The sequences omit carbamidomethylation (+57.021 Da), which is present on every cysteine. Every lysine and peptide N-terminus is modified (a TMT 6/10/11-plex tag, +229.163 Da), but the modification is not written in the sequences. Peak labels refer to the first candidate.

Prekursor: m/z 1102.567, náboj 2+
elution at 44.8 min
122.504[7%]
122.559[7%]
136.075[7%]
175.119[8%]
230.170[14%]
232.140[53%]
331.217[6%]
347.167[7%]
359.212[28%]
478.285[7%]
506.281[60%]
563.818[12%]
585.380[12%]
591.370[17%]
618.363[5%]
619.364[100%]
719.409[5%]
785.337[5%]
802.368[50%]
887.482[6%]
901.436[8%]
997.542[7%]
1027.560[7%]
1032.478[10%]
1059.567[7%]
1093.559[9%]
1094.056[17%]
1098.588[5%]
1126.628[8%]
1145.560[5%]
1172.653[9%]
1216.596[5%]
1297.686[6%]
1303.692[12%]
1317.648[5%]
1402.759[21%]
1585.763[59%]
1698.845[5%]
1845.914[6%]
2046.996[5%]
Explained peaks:
175.119	y1
232.140	y2
347.167	y3
802.368	y7
901.436	y8
1032.478	y9
1145.560	y10
1216.596	y11
1317.648	y12
1585.763	y15
1698.845	y16
1845.914	y17
359.212	b1
506.281	b2
619.364	b3
887.482	b6
1059.567	b8
1172.653	b9
1303.692	b10
1402.759	b11
785.337	y7-NH3
331.217	a1
478.285	a2
591.370	a3
1093.559	prec-H2O++
1094.056	prec-NH3++
230.170	tag ion
Ranked matches:
1) EFLPGNTAIMVPQTEDGR - 99%
Calculated monoisotopic mass: 2203.1146 Da; Intensity explained: 85%; Order taken from the database: P4-N6, P12-E15

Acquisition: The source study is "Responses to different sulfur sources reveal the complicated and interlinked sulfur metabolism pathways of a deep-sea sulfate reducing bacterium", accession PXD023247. In terms of species, the sample is from Oceanidesulfovibrio marinus. The sample: run type: fraction series; strain: CS1; material: cells. Proteins were cut into peptides with trypsin. Setup: Q Exactive Plus, HCD.